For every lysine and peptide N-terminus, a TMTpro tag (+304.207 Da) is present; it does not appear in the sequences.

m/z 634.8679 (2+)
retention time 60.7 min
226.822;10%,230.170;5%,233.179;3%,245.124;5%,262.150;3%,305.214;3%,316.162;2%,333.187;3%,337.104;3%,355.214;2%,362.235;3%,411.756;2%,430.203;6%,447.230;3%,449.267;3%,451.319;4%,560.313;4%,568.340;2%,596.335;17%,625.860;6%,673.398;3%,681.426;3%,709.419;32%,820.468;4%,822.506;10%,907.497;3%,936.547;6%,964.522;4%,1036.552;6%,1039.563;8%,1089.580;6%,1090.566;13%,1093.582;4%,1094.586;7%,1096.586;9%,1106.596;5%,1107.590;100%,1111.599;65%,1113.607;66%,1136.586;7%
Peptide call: GSFLINASR
How sure: high
PTMs: only the fixed ones
Monoisotopic mass: 1267.7209 Da
Precursor error: +0.3 ppm
Protein match: D-3-phosphoglycerate dehydrogenase (serA, Q6MJ91)
Residues: 224-232
Organism: Bdellovibrio bacteriovorus
Observed mass: 1267.721 Da
Residues the ladder does not order: S8-R9
Fragment matches: 262.150 y2, 333.187 y3, 447.230 y4, 560.313 y5, 673.398 y6, 820.468 y7, 907.497 y8, 362.235 b1, 449.267 b2, 596.335 b3, 709.419 b4, 822.506 b5, 936.547 b6, 245.124 y2-NH3, 316.162 y3-NH3, 430.203 y4-NH3, 568.340 a3, 681.426 a4, 625.860 p-H2O 2+, 305.214 intact tag

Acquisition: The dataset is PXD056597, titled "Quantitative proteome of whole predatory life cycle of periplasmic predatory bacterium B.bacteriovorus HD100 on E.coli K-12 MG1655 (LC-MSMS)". The sample analysed here came from Bdellovibrio bacteriovorus HD100. Recorded for this sample: strain: HD100 and K-12 MG1655; material: cell pellet; genotype: wild type; medium: Ca/HEPES buffer. Protease: trypsin. Source instrument: Orbitrap Fusion Lumos.